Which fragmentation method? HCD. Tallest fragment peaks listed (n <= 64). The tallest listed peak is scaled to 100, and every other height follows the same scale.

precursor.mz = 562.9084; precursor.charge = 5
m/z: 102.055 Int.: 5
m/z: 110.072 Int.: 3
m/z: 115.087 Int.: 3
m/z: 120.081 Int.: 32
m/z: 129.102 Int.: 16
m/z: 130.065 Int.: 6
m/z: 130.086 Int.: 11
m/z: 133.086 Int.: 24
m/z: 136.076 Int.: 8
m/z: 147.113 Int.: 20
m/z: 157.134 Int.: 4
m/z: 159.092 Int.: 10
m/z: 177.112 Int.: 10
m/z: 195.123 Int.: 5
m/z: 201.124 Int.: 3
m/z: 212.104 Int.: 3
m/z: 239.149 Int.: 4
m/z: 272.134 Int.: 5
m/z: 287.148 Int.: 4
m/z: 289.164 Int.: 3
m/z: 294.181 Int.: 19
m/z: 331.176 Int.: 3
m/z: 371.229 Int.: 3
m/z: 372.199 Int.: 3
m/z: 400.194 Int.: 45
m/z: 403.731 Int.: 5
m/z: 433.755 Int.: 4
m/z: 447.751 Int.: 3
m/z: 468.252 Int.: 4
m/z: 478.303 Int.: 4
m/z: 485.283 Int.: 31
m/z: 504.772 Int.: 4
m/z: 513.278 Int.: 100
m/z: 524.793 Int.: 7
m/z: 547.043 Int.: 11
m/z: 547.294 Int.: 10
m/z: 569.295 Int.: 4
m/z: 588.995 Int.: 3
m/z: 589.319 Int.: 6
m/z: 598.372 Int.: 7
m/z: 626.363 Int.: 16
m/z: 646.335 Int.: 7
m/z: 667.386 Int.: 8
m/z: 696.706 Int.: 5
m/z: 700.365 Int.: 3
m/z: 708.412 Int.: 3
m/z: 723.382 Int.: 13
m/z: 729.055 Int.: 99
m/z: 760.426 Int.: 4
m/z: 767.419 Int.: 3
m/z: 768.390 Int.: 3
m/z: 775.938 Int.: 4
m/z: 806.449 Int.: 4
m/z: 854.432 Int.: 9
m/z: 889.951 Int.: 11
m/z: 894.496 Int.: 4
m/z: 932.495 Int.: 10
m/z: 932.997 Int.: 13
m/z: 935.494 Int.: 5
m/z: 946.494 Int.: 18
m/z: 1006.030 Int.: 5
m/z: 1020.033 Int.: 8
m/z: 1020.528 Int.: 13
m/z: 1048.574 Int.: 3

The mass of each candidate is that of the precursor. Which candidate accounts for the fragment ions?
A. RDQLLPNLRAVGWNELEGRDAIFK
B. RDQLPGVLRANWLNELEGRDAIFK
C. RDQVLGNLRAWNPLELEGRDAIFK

A, namely RDQLLPNLRAVGWNELEGRDAIFK.

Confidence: 0.99
What each peak is: [(102.06, "immonium E"), (120.08, "immonium F"), (129.10, "y1-H2O"), (130.09, "y1-NH3"), (147.11, "y1"), (159.09, "immonium W"), (212.10, "internal PN"), (272.13, "b2"), (294.18, "y2"), (372.20, "a3"), (400.19, "b3"), (403.73, "y7++"), (468.25, "y8++"), (478.30, "y4"), (485.28, "a4"), (513.28, "b4"), (524.79, "y9++"), (589.32, "y10++"), (598.37, "a5"), (626.36, "b5"), (646.34, "y11++"), (667.39, "b12++"), (696.71, "y18+++"), (729.06, "y19+++"), (760.43, "b13++"), (806.45, "y7"), (935.49, "y8"), (1048.57, "y9")]